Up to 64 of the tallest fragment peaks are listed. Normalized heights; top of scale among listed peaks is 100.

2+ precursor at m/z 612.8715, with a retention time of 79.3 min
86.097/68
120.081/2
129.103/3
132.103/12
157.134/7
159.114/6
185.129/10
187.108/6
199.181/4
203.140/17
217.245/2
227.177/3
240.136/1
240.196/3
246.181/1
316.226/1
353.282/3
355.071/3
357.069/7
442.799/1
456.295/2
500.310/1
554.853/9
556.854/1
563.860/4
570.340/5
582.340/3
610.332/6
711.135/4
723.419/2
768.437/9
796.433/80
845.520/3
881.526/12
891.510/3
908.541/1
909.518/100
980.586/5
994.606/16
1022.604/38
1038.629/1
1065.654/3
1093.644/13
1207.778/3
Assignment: SVIRNPEILAI (prob. 99%)
Mods: none
Chemical formula: C55H97N15O16
Theoretical neutral mass: 1223.7238 Da
Error: +3.8 ppm
Explained intensity: 84%
Taxon: Homo sapiens
Residues whose order the peaks leave open: S1-V2, I3-R4, P6-E7
Assignments: 86.097 [L/I immonium], 132.103 [y1], 159.114 [a2], 185.129 [y2-H2O], 187.108 [b2], 199.181 [int IL-CO], 203.140 [y2], 227.177 [int IL], 316.226 [y3], 456.295 [b4], 570.340 [b5], 768.437 [a7], 796.433 [b7], 881.526 [a8], 891.510 [b8-H2O], 909.518 [b8], 994.606 [a9], 1022.604 [b9], 1038.629 [y9], 1093.644 [b10]

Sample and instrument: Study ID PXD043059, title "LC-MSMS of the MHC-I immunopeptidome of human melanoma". Species: Homo sapiens. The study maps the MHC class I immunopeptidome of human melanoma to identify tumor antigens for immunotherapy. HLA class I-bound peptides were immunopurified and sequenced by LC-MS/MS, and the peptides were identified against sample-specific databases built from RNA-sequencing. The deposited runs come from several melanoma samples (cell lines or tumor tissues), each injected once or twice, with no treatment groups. Sample details: extract: MHC class I immunoprecipitated peptides. The peptides went into the measurement without being digested by a protease. MS used: orbitrap.